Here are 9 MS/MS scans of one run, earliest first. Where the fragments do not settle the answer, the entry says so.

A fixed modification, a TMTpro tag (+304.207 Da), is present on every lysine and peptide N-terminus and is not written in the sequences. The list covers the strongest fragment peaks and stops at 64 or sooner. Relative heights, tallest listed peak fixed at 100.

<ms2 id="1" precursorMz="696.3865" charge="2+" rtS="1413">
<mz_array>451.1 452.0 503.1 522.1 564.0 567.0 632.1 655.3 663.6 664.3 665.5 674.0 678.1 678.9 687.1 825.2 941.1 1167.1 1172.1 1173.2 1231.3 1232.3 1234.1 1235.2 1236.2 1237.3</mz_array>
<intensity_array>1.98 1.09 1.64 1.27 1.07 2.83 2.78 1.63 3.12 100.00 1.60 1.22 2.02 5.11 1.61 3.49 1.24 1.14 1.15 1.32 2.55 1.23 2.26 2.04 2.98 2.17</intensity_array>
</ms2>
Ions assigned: y1 451.1 | y5 825.2 | b2 567.0
Best match: M[Oxidation]DTTTAK
Estimated confidence: 60%

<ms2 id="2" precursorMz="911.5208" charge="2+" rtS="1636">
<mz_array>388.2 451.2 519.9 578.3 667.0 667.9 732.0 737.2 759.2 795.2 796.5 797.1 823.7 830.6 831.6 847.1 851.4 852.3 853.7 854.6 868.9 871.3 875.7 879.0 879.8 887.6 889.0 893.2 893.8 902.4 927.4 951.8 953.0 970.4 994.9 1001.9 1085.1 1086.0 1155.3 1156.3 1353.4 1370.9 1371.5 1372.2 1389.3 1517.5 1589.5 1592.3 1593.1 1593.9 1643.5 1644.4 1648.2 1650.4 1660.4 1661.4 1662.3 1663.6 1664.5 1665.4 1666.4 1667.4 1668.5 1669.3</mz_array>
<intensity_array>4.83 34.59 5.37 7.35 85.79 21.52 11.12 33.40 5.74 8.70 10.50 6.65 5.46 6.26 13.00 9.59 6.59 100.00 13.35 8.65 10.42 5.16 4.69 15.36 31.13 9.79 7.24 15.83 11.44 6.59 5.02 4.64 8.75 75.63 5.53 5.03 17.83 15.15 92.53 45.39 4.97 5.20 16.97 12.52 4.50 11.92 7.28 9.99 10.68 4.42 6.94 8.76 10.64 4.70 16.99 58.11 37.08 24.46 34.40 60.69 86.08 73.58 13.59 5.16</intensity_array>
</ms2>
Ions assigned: no ion series assigned
Best match: unassigned

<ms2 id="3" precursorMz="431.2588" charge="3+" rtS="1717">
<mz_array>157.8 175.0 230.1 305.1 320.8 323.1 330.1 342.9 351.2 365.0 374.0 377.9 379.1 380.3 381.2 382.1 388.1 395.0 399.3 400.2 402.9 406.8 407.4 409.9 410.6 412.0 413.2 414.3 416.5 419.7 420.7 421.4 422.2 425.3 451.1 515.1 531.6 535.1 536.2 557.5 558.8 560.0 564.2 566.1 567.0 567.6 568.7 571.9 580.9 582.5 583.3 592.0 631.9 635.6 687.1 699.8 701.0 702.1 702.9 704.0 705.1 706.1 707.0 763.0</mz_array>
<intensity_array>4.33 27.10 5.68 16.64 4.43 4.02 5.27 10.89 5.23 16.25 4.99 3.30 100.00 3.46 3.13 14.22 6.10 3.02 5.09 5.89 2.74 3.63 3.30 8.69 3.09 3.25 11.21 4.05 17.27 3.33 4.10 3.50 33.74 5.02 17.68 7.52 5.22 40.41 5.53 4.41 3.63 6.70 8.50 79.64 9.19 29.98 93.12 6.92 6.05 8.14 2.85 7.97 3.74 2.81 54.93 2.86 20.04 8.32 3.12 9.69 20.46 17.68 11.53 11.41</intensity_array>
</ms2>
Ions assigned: no ion series assigned
Best match: unassigned

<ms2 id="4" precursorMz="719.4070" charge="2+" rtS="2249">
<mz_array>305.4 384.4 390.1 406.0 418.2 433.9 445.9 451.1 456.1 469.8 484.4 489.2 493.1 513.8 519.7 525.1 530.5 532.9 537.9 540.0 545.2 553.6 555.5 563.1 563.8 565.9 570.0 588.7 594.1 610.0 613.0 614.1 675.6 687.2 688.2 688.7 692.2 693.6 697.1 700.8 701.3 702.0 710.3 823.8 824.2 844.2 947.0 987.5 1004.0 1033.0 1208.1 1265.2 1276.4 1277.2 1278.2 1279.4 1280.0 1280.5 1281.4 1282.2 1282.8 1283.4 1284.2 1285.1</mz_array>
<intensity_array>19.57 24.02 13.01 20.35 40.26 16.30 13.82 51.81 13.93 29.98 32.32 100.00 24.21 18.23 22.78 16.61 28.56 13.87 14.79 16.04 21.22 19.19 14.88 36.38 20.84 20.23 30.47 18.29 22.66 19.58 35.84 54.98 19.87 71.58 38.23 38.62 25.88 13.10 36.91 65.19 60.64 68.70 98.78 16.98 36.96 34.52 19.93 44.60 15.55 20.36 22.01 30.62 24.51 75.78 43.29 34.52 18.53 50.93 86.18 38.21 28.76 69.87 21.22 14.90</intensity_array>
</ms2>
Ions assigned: y1 451.1 | y2 614.1 | y4 844.2 | b1 406.0 | b2 493.1 | b3 594.1 | b5 824.2 | b6 987.5 | parent-H2O++ 710.3
Best match: TSTTEYK
Estimated confidence: 45%

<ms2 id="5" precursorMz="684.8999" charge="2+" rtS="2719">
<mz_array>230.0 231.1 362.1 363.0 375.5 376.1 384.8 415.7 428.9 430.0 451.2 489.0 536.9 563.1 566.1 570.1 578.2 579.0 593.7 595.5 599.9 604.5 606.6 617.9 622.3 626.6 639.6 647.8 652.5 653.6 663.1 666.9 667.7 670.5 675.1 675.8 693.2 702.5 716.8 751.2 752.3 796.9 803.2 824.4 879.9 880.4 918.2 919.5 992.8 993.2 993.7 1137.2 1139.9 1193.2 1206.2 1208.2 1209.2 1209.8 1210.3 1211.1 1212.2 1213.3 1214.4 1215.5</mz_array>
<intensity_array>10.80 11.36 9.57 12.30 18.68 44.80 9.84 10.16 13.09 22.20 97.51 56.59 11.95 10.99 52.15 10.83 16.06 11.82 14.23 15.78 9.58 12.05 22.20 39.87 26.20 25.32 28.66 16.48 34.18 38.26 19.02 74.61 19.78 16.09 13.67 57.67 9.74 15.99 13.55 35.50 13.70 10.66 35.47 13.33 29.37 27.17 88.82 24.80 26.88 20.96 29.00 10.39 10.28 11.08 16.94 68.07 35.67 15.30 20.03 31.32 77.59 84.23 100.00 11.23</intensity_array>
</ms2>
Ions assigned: y1 451.2 | y2 566.1 | y5 751.2 | y6 880.4 | y7 993.2 | b1 376.1 | b2 489.0 | b4 675.1 | b6 803.2 | b7 918.2 | parent-H2O++ 675.8 | y5 13C 752.3
Best match: AIEGGADK
Estimated confidence: 70%

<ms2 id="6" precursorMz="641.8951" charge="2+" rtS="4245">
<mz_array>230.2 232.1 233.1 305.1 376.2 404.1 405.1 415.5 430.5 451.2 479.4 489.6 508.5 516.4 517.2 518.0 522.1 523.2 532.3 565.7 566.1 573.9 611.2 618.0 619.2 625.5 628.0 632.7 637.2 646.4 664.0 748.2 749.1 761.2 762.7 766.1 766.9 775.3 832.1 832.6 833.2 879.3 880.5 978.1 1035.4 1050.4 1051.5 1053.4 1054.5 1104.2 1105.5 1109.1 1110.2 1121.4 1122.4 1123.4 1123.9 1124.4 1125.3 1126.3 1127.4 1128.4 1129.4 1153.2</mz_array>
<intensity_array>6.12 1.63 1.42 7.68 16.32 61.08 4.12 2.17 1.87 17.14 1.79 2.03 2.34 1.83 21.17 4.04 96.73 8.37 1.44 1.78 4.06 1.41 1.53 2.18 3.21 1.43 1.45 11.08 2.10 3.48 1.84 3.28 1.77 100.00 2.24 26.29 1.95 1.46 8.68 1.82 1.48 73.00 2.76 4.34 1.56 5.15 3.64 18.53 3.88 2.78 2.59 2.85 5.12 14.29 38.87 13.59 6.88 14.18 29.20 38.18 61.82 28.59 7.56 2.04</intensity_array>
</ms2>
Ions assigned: no ion series assigned
Best match: not identified

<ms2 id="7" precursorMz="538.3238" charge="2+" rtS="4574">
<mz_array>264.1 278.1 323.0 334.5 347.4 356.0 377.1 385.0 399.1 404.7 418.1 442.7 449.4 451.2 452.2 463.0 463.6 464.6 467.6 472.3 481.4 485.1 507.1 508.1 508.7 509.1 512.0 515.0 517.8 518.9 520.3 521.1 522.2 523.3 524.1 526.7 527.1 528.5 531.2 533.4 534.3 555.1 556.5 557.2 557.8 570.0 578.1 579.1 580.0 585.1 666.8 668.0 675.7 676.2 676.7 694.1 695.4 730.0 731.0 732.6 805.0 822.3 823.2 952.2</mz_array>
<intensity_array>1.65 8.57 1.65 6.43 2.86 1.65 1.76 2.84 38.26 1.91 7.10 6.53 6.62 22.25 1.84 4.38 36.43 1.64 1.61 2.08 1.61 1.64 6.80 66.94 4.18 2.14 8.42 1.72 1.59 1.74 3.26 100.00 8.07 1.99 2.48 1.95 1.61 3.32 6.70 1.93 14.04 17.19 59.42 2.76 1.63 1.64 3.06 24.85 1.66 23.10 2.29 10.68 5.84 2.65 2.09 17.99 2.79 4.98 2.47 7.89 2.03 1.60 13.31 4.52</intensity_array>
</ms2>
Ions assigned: no ion series assigned
Best match: unidentified

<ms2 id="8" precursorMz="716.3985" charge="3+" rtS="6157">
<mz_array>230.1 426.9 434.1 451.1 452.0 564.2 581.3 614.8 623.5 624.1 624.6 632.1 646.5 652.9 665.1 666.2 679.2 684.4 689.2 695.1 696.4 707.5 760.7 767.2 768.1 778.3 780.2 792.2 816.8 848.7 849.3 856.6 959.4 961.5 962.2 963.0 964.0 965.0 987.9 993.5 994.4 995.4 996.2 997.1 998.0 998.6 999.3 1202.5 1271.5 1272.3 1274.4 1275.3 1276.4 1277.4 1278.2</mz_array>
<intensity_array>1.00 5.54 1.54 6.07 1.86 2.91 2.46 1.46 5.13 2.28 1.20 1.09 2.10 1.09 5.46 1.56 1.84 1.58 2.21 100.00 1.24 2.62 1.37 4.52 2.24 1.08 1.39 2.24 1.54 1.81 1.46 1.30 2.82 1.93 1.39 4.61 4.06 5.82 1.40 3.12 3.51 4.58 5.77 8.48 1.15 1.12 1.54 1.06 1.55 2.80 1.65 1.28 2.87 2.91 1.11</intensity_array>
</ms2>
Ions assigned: y1 451.1 | b2++ 426.9 | b5++ 646.5 | y1 13C 452.0
Best match: KDM[Oxidation]YEEYLK
Estimated confidence: 35%

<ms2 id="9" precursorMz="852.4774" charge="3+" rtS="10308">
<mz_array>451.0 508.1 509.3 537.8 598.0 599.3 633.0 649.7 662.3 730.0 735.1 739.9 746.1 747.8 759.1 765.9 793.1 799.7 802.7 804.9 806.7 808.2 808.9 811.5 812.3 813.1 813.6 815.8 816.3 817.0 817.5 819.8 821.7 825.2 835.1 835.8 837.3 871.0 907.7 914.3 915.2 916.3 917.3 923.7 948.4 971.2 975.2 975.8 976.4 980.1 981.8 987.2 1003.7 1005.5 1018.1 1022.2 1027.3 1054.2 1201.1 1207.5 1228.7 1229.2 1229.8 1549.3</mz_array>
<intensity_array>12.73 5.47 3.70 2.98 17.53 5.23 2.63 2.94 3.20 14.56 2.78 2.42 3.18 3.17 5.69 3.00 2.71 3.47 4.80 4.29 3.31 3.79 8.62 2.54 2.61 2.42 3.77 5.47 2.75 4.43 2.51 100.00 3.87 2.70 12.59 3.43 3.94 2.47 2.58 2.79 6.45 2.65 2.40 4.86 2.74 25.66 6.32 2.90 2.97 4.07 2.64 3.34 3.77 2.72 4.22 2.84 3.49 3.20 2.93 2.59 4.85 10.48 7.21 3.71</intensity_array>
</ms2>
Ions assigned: no ion series assigned
Best match: no peptide assigned

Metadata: This sample is of Bacillus phage SPO1 origin. Sample conditions: material: phage-infected cell lysate; extract: soluble protein after heat treatment (PISA); multiplexed conditions: buffer control, 3′3′-cGAMP 200 µM, 3′3′-cGG 200 µM; heat gradient 48–58 °C. The proteins had been digested by trypsin. The instrument was Orbitrap Eclipse, and the fragmentation method was CID. Expect fragment mass errors of up to 0.5 m/z.